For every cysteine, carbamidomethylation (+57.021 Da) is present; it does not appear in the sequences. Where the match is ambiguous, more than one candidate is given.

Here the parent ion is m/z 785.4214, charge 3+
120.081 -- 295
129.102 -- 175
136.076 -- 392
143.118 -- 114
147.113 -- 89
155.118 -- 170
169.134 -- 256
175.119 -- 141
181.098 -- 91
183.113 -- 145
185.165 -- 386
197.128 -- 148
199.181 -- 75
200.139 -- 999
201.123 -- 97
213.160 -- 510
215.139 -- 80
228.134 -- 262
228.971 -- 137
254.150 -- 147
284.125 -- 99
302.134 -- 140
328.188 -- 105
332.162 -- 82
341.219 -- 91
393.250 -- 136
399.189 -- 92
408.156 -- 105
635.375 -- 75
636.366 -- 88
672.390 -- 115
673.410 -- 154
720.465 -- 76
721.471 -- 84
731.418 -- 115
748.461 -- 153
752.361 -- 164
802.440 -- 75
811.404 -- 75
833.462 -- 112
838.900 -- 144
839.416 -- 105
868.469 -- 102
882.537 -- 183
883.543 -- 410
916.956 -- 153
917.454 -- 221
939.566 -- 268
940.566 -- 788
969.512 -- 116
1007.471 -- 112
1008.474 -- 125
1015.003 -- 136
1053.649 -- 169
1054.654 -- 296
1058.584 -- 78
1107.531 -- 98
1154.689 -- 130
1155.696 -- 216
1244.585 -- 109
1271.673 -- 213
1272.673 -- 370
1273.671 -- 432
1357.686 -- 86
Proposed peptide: VLIPVGVSMDGGFLTHSEQIVR 0.90
Modifications: none | Formula: C105H172N28O31S | Calculated mass: 2353.2464 Da | Neutral mass: 2353.242 Da
Identified fragments:
F immonium: 120.081
y(1): 175.119
a(2): 185.165
b(2): 213.160
PVG internal: 254.150
QIV internal: 341.219
y(6): 731.418
y(15)(2+): 838.900
y(7): 868.469
y(17)(2+): 916.956
y(17)(2+) iso1: 917.454
y(8): 969.512
y(19)(2+): 1015.003
b(13): 1272.673
b(13) iso1: 1273.671

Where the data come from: Conditions of this sample: organism: Metallosphaera javensis; material: whole cells; treatment: none (host monoculture). The protease used was trypsin. Acquisition: HCD on Orbitrap Exploris 480.